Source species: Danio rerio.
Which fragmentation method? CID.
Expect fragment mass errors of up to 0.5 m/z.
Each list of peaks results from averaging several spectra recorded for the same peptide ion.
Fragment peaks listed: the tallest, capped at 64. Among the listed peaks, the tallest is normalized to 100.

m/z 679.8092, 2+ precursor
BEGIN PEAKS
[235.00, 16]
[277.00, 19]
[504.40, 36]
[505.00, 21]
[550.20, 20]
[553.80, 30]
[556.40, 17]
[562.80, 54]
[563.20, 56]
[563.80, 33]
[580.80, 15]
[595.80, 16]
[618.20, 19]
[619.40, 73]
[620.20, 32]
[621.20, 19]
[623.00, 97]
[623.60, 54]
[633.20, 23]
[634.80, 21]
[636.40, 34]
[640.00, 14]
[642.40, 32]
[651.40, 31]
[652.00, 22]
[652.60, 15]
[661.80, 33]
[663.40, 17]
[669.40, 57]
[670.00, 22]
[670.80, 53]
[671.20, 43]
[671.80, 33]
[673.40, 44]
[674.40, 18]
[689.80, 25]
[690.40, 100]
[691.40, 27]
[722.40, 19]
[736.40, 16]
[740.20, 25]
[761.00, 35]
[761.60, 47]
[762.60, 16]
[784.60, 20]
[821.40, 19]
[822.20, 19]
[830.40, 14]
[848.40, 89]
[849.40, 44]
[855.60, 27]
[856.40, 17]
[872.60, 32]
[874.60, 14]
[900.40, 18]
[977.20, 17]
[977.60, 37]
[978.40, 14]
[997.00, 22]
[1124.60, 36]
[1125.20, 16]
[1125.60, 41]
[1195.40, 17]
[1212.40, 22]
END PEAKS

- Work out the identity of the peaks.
  y4 = 504.40 | y5 = 619.40 | y6 = 690.40 | y7 = 761.60 | y8 = 848.40 | y9 = 977.60 | y10 = 1124.60 | y10²⁺ = 563.20 | y11²⁺ = 636.40 | b6 = 669.40 | b6-H2O = 651.40 | b7-H2O = 722.40 | prec-H2O²⁺ = 670.80 | y6+i = 691.40 | y7+i = 762.60 | y8+i = 849.40 | y9+i = 978.40

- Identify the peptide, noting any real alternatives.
  SFFESAADDIEK
Certainty: 99%

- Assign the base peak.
  m/z 690.40 is labelled y6, which refers to the last 6 residues (ADDIEK), charge 1+.

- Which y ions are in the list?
  y4, y5, y6, y7, y8, y9, y10 and y11.

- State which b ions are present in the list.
  b6.